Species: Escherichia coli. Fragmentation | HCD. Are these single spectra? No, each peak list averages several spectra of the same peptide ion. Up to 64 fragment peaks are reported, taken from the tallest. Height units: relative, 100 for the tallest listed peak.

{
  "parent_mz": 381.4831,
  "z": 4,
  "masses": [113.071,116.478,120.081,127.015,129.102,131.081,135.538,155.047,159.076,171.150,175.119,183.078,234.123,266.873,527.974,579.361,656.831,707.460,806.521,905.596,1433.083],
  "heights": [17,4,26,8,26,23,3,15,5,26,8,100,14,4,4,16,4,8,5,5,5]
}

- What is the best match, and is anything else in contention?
  1. GTVVNFVVKYIKR (very strong)

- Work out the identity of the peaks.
  imm F (120.08) | a2 (131.08) | y4 (579.36) | y5 (707.46) | y1 (175.12) | y7 (905.60) | y6 (806.52) | b2 (159.08)

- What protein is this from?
  Long-chain-fatty-acid--CoA ligase (fadD, P69451), residues 161 to 173.

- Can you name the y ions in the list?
  y1, y4, y5, y6 and y7.

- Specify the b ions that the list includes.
  b2.

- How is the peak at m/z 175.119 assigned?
  m/z 175.119 is due to y1, that is, the last residue (R), charge 1+.